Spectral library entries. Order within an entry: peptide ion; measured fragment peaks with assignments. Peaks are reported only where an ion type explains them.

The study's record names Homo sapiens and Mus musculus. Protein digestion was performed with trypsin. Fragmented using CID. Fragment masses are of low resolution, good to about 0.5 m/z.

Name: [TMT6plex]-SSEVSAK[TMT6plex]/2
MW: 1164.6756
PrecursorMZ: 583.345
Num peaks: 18
289.17 9 a1
317.30 27 b1
376.26 47 y1 or a2
404.18 17 b2
447.33 30 y2
505.27 14 a3
515.22 7 b3-18
533.37 100 b3
534.37 83 y3
574.32 79 parent-18(2+)
632.28 50 b4
633.50 86 y4
719.31 23 b5
744.52 5 y5-18
762.48 25 y5
772.38 11 b6-18
790.40 17 b6
849.48 46 y6
Chance of being right: 0.99